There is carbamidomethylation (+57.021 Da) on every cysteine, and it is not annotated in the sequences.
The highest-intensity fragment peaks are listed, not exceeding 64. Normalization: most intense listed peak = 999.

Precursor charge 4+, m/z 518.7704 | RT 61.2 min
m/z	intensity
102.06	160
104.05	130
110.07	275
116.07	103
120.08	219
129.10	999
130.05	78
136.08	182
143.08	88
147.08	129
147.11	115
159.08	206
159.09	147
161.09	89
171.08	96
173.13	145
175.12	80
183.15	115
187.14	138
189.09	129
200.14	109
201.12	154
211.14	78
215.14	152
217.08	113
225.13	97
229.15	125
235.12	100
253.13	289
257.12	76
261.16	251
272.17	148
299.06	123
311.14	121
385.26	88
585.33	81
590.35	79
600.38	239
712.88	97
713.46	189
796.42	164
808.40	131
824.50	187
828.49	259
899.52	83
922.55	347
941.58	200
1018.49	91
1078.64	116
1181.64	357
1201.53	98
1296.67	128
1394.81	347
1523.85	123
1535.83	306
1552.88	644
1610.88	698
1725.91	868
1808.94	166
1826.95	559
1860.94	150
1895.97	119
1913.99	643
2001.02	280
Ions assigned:
175.12  y1
272.17  y2
385.26  y3
600.38  y5
713.46  y6
828.49  y7
941.58  y8
1078.64  y9
590.35  y10(2+)
1394.81  y12
1523.85  y13
1610.88  y14
1725.91  y15
1826.95  y16
1913.99  y17
2001.02  y18
159.08  b2
1808.94  y16-H2O
1895.97  y17-H2O
161.09  int. ST-CO
171.08  int. ST-H2O
173.13  int. IS-CO
183.15  int. LP-CO
189.09  int. ST
201.12  int. IS
211.14  int. LP
217.08  int. TD
102.06  immonium E
110.07  immonium H
Sequence: ASSTDSESKTHLDISKLPR (0.99)
Mods: none
Elemental formula: C86H146N26O33
Calculated monoisotopic mass: 2071.0546 Da
Mass error: -1.0 ppm
Share of listed intensity explained: 50%
Backbone bonds with an ion: 16 of 18
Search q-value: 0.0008
Protein: Protein phosphatase 1 regulatory subunit 14D (Ppp1r14d, Q7TT52)
Location: 33-51
Protein's organism: Mus musculus
Residues whose order the peaks leave open: S8-K9, S15-K16

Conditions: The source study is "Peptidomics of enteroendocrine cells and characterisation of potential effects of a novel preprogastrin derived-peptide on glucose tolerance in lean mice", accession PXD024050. The sample originates from Mus musculus. No enzymatic digestion preceded the measurement of these peptides. The mass spectrometer was Q Exactive.